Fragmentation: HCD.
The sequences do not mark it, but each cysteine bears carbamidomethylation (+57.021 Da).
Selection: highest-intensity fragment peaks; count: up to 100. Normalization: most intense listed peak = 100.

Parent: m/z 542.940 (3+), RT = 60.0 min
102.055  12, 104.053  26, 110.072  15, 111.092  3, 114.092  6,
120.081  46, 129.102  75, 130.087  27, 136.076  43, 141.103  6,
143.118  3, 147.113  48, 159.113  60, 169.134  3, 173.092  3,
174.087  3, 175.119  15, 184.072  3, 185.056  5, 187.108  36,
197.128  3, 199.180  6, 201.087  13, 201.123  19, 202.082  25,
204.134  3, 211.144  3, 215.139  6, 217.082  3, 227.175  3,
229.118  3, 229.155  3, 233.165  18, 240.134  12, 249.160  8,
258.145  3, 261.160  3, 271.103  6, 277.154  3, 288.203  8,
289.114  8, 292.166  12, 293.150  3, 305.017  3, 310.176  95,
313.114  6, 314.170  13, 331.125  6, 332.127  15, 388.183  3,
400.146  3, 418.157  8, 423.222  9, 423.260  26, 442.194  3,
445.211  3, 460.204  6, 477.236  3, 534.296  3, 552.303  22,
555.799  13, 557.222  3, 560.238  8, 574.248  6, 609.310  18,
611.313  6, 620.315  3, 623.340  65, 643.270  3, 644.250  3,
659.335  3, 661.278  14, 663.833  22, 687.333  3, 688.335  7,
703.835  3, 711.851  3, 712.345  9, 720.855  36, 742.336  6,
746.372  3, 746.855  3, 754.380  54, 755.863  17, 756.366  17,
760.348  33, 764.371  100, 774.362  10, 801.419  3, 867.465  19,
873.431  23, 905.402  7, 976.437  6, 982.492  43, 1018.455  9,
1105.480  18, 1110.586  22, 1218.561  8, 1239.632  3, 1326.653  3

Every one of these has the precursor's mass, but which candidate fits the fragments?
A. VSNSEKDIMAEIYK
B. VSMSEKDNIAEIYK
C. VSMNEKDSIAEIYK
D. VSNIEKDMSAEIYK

A, namely VSNSEKDIMAEIYK. b and y ion matches: 20 for A, 8 for B, 8 for C and 10 for D.

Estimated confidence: 99%
Peak identities: 147.113 y1, 310.176 y2, 423.260 y3, 552.303 y4, 623.340 y5, 754.380 y6, 867.465 y7, 982.492 y8, 1110.586 y9, 555.799 y9(2+), 1239.632 y10, 620.315 y10(2+), 1326.653 y11, 663.833 y11(2+), 720.855 y12(2+), 764.371 y13(2+), 187.108 b2, 388.183 b4, 760.348 b7, 873.431 b8, 129.102 y1-18, 130.087 y1-17, 292.166 y2-18, 293.150 y2-17, 534.296 y4-18, 611.313 y10-18(2+), 711.851 y12-18(2+), 712.345 y12-17(2+), 755.863 y13-17(2+), 742.336 b7-18, 159.113 a2, 173.092 int(AE-28), 174.087 int(SN-28), 184.072 int(SN-18), 201.087 int(AE), 201.123 int(DI-28), 202.082 int(SN), 217.082 int(SE), 229.118 int(DI), 240.134 int(EK-18), 249.160 int(IY-28), 258.145 int(EK), 271.103 int(SNS-18), 277.154 int(IY), 289.114 int(SNS), 313.114 int(NSE-18), 314.170 int(AEI), 331.125 int(NSE), 332.127 int(MAE), 418.157 int(SNSE), 445.211 int(IMAE), 460.204 int(SEKD), 477.236 int(AEIY), 102.055 E immonium, 104.053 M immonium, 136.076 Y immonium, 756.366 y13-17(2+) M+1